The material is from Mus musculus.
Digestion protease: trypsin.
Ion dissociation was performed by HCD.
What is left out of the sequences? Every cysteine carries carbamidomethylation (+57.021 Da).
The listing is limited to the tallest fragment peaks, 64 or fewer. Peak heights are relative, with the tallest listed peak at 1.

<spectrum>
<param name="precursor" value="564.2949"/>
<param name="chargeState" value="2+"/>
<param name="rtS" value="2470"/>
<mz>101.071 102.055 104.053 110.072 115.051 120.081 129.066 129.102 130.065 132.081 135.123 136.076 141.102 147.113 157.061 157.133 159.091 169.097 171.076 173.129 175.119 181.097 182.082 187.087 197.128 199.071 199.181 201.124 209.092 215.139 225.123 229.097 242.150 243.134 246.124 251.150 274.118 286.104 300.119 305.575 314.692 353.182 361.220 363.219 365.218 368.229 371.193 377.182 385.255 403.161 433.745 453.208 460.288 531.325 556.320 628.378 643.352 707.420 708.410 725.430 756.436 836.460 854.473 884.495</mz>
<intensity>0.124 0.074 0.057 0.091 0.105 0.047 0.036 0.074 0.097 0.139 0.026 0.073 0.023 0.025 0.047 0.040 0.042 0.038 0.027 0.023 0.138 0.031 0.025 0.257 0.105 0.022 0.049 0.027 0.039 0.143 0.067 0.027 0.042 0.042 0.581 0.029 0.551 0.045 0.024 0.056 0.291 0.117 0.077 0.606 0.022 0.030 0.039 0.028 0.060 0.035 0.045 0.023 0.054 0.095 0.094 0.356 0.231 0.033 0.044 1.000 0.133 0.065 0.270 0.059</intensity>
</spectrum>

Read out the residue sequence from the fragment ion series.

The neutral mass of the precursor (m/z 564.2949, 2+) is 1126.575 Da.

With water plus a proton (19.018) as the starting point, the y ladder from the C-terminus reads:
y1 175.119: +156.101 = R
y3 361.220: +186.101 = a gap, perhaps S + V
y4 460.288: +99.068 = V
y5 531.325: +71.037 = A
y6 628.378: +97.053 = P
y7 725.430: +97.052 = P
y8 854.473: +129.043 = E
Last y ion to MH+: 273.11 = a gap, perhaps C(+57.02) + L/I, or S + W

b ions: N-terminus first, starting mass one proton (1.007):
b2 274.118: +273.111 = a gap, perhaps C(+57.02) + L/I, or S + W
b3 403.161: +129.043 = E

What the steps support is {273.111}EPPAV{186.101}R; they leave the rest open.

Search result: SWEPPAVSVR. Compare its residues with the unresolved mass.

SW accounts for the 273.111 gap (calc. 273.111).
SV accounts for the 186.101 gap (calc. 186.100).
The whole peptide comes to 1126.577 Da, against 1126.575 measured.

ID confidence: high, 99%
Peak assignments: imm E at 102.055, internal PA-CO at 141.102, imm W at 159.091, internal PA at 169.097, y1 at 175.119, a2 at 246.124, b2 at 274.118, y6^2 at 314.692, y3 at 361.220, y7^2 at 363.219, internal PPAV at 365.218, b3 at 403.161, y4 at 460.288, y5 at 531.325, y6 at 628.378, y7-H2O at 707.420, y7-NH3 at 708.410, y7 at 725.430, y8-H2O at 836.460, y8 at 854.473